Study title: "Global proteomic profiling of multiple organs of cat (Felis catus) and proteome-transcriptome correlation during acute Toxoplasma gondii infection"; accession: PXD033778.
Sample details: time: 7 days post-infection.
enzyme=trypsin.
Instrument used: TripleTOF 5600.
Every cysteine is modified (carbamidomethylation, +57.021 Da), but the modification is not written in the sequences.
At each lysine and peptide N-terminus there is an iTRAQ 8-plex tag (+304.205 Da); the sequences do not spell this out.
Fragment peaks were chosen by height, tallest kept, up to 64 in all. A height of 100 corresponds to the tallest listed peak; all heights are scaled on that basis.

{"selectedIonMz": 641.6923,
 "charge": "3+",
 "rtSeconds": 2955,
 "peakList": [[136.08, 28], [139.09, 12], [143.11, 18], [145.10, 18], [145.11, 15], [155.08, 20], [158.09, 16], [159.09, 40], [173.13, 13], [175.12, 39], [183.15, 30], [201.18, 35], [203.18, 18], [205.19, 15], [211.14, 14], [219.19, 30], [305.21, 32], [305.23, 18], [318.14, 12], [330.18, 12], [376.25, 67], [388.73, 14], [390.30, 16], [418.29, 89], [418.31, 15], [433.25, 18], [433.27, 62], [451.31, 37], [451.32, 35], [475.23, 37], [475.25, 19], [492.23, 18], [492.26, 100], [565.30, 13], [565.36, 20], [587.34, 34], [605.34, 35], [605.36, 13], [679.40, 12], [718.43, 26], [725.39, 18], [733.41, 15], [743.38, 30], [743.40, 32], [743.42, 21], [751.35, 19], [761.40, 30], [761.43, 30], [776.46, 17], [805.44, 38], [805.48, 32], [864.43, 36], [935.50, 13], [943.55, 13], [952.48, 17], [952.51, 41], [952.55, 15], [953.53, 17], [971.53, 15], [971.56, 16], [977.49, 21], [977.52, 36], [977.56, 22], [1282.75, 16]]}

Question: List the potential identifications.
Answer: {"AGPGSSPLFSLLPGYR": 0.99}

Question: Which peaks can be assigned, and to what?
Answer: y1 175.12, y4 492.26, y5 605.34, y6 718.43, y7 805.44, y8 952.51, b1 376.25, b2 433.27, b4 587.34, b6 761.40, b8 971.56, y1-NH3 158.09, y4-NH3 475.23, y8-NH3 935.50, b6-H2O 743.40, b8-H2O 953.53, a6 733.41, a8 943.55, int. PGY 318.14, immonium Y 136.08

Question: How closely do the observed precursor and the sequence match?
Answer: Computed m/z 641.6929, giving -0.9 ppm error.